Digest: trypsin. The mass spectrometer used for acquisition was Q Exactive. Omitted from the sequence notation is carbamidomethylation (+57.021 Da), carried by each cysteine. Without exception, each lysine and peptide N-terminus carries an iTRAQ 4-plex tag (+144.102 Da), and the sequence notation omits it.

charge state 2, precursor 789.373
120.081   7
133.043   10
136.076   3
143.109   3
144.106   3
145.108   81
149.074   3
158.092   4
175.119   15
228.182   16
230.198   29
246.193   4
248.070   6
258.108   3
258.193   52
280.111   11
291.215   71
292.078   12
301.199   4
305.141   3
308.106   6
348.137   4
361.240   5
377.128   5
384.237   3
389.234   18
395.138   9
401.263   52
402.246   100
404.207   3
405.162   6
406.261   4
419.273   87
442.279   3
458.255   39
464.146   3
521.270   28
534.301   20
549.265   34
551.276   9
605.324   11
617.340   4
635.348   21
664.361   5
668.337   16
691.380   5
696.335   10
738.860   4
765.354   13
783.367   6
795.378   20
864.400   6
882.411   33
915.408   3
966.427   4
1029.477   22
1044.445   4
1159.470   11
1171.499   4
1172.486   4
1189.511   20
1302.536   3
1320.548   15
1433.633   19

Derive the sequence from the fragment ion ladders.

Neutral precursor mass: 1576.731 Da, from m/z 789.373 at charge 2+.

From the C-terminus, the y series, with water plus one proton (19.018) as its origin:
y1 291.215: +272.197 = K(+144.10)
y2 419.273: +128.058 = Q
y3 534.301: +115.028 = D
y4 635.348: +101.047 = T
y5 795.378: +160.030 = C(+57.02)
y6 882.411: +87.033 = S
y7 1029.477: +147.066 = F
y8 1189.511: +160.034 = C(+57.02)
y9 1320.548: +131.037 = M
Taking the last y ion from MH+ leaves 257.19 = L/I with the terminal +144.10

b series from the N-terminal end, starting value H+ (1.007):
b1 258.193: +257.186 = L/I with the terminal +144.10
b2 389.234: +131.041 = M
b3 549.265: +160.031 = C(+57.02)
b4 696.335: +147.070 = F
b5 783.367: +87.032 = S
b7 1044.445: +261.078 = a gap that could be C(+57.02) + T, or M(+15.99) + N
b8 1159.470: +115.025 = D
Delta mass, final b ion to full peptide (MH+ minus water): 400.26 = a gap that could be K(+144.10) + Q

Peptide matched to the spectrum: LMCFSCTDQK, computed mass 1576.729 Da. Note that the steps do not separate L from I.

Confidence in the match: very strong, 99%
Ions assigned:
291.22 y1
419.27 y2
534.30 y3
635.35 y4
795.38 y5
882.41 y6
1029.48 y7
1189.51 y8
1320.55 y9
258.19 b1
389.23 b2
549.27 b3
696.34 b4
783.37 b5
1044.45 b7
1159.47 b8
401.26 y2-H2O
402.25 y2-NH3
617.34 y4-H2O
864.40 y6-H2O
1171.50 y8-H2O
1172.49 y8-NH3
1302.54 y9-H2O
765.35 b5-H2O
230.20 a1
361.24 a2
521.27 a3
668.34 a4
248.07 internal-SC
280.11 internal-CF-CO
292.08 internal-MC
308.11 internal-CF
377.13 internal-CFS-H2O
395.14 internal-CFS
464.15 internal-SCTD
120.08 immonium F
133.04 immonium C(cam)
145.11 cleaved tag